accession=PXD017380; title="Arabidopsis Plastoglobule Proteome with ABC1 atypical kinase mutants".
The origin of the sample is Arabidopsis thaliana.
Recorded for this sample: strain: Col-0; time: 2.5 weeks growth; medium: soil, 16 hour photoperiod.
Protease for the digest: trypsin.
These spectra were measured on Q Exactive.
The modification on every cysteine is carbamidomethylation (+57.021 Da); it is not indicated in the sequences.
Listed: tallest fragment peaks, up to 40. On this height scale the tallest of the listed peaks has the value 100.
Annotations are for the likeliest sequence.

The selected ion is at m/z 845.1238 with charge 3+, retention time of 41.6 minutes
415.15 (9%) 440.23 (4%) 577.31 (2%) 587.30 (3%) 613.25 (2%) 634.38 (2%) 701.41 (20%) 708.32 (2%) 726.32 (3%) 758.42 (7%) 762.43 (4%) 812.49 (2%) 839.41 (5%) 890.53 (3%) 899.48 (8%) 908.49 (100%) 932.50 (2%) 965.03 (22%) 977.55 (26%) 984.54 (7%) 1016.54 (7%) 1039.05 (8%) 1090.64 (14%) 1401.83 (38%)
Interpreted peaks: PSDD internal (415.15); b_4-H2O (440.23); b_5-H2O (587.30); y_5 (634.38); y_12++ (701.41); y_6 (762.43); y_7 (890.53); y_16-H2O++ (899.48); y_16++ (908.49); y_17++ (965.03); y_8 (977.55); y_9 (1090.64); y_12 (1401.83)
Proposed sequence: GLTWFIPSDDPTLISKQQLFAR
Probability correct: 90%
Next best: none found
Modifications: none; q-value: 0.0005; Measured neutral mass: 2532.350 Da